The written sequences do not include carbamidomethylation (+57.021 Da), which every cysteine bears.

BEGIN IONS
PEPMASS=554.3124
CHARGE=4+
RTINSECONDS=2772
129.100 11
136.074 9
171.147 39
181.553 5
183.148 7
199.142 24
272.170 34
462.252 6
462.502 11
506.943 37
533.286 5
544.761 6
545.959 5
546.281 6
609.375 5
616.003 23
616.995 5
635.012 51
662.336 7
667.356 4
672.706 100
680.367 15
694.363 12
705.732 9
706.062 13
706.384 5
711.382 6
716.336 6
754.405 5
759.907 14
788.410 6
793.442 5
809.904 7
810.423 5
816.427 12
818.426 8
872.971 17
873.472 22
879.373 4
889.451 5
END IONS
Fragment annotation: 272.170: y2 +PR, 754.405: y12 2+, 818.426: y13 2+ +Q, 545.959: y13 3+, 616.003: y15 3+ +PI, 635.012: y16 3+ +G, 672.706: y17 3+ +L, 705.732: y18 3+ +V, 199.142: b2 +VV, 171.147: a2, 706.062: y18 3+ iso1
Putative peptide: VVLGPIQLQTPPRREEEPR (0.90)
Chemical formula: C97H164N30O29
Precursor mass error: -3.4 ppm
Matched intensity: 54%
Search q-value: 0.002
Organism: Homo sapiens

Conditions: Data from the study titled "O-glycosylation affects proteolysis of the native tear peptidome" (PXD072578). Sample from Homo sapiens. Sample details: material: tear fluid; extract: endogenous peptides (10 kDa filtrate). Which protease was used? None; the peptides were measured undigested. The instrument was Orbitrap Eclipse, and the fragmentation method was HCD.